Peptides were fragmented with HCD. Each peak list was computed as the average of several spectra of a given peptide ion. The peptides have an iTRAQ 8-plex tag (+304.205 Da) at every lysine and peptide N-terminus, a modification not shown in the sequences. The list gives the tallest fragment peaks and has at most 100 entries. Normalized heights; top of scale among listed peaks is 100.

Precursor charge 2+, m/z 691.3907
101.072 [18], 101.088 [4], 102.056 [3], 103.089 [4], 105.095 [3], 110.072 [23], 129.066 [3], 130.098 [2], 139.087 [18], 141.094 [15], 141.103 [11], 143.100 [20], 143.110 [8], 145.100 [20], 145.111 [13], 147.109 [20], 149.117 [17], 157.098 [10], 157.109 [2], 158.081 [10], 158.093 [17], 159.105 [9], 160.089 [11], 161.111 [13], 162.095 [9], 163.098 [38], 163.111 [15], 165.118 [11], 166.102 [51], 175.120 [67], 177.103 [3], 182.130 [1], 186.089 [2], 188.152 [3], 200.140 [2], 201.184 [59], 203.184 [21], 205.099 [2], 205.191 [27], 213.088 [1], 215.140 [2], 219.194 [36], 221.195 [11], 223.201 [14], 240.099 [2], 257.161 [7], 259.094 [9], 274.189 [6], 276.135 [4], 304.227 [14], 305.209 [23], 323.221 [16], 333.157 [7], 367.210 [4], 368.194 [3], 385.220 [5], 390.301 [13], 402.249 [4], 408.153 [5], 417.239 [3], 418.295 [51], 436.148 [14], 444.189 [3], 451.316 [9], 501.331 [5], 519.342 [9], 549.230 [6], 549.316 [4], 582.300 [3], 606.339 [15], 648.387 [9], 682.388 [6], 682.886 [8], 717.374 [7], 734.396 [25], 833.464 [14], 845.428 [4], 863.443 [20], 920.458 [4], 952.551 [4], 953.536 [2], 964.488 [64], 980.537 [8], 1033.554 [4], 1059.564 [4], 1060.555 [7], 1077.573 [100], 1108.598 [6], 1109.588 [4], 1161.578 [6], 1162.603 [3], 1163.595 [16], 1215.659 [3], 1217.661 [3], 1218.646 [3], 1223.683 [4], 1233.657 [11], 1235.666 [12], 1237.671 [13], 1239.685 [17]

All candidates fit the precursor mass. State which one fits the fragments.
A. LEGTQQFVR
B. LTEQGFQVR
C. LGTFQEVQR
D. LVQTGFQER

B, which is LTEQGFQVR. Matched b and y ions per candidate: 7 for A, 14 for B, 5 for C and 3 for D.

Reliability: confident, 99%
Assigned peaks:
- y1, 175.12
- y2, 274.19
- y3, 402.25
- y4, 549.32
- y5, 606.34
- y6, 734.40
- y7, 863.44
- y8, 964.49
- b1, 418.30
- b2, 519.34
- b3, 648.39
- b5, 833.46
- b6, 980.54
- b7, 1108.60
- y1-H2O, 157.11
- y1-NH3, 158.09
- y2-NH3, 257.16
- y3-NH3, 385.22
- y6-NH3, 717.37
- y7-H2O, 845.43
- b2-H2O, 501.33
- a1, 390.30
- a6, 952.55
- p-H2O²⁺, 682.39
- p-NH3²⁺, 682.89
- internal-QGF, 333.16
- Q immonium, 101.07
- E immonium, 102.06
- tag ion, 305.21
- b7 13C, 1109.59